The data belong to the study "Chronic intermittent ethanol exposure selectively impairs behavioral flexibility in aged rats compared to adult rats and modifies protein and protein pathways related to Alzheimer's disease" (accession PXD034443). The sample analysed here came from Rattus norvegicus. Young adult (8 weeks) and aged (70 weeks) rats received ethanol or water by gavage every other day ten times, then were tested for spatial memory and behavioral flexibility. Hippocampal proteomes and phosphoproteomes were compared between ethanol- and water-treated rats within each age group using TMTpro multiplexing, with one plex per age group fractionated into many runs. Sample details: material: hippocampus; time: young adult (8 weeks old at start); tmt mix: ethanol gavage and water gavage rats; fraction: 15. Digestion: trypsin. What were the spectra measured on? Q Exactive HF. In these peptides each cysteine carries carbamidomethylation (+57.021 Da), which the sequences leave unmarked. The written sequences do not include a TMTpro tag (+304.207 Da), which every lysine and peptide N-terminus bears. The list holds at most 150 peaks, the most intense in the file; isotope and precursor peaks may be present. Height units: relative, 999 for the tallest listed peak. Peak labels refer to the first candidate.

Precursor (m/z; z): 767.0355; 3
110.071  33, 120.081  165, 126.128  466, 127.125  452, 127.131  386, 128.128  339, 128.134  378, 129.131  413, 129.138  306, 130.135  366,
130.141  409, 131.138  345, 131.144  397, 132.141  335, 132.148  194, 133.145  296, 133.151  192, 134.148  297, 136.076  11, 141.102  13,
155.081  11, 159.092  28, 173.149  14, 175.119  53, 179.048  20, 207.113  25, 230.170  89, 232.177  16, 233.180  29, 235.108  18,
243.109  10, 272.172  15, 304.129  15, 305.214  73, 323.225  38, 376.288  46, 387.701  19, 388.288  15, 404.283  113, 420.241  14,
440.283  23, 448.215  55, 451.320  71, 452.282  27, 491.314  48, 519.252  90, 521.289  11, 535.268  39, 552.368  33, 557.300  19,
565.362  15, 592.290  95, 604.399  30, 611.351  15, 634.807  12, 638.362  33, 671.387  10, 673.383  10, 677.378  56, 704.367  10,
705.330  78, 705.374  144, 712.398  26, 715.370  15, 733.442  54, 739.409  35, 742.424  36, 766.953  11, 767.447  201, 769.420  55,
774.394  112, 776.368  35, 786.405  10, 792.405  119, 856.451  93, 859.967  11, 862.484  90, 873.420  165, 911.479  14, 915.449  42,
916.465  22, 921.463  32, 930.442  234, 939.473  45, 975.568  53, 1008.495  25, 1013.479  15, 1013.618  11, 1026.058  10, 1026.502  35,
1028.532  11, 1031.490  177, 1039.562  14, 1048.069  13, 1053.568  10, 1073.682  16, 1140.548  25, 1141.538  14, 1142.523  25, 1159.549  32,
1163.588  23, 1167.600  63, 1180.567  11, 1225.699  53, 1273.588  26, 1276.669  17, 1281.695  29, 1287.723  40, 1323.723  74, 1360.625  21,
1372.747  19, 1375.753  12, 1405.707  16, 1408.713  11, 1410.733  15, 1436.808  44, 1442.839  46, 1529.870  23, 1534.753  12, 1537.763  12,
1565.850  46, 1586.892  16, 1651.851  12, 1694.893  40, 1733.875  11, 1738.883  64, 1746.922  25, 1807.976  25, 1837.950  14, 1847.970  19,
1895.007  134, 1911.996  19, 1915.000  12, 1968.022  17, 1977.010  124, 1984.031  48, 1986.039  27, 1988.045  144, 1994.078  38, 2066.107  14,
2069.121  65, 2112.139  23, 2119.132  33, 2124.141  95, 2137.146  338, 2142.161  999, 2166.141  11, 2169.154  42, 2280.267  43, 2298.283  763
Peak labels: y(1) (175.119) | y(4) (448.215) | y(5) (519.252) | y(6) (705.330) | y(7) (776.368) | y(8) (873.420) | y(9) (930.442) | y(10) (1031.490) | y(11) (1159.549) | y(12) (1273.588) | y(13) (1360.625) | b(1) (420.241) | b(2) (535.268) | b(3) (592.290) | b(4) (705.374) | b(5) (792.405) | b(6) (939.473) | b(7) (1026.502) | b(8) (1140.548) | y(10)-H2O (1013.479) | y(11)-NH3 (1142.523) | b(5)-H2O (774.394) | b(6)-H2O (921.463) | b(7)-H2O (1008.495) | a(4) (677.378) | a(6) (911.479) | imm(F) (120.081) | imm(W) (159.092) | intact tag (305.214) | reporter (126.128) | reporter (127.125) | reporter (127.131) | reporter (128.128) | reporter (128.134) | reporter (129.131) | reporter (129.138) | reporter (130.135) | reporter (130.141) | reporter (131.138) | reporter (131.144) | reporter (132.141) | reporter (132.148) | reporter (133.145) | reporter (133.151) | reporter (134.148)
Sequence: DDGISFSNQTGPAWAGSER - 0.99
Modifications: only the fixed ones; Elemental formula: C92[13C]7H148N26[15N]2O35; Calculated mass: 2298.0837 Da; Explained intensity: 58%; Bonds covered: 16 of 18; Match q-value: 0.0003; Measured neutral mass: 2298.085 Da; Residues whose order the peaks leave open: G16-E18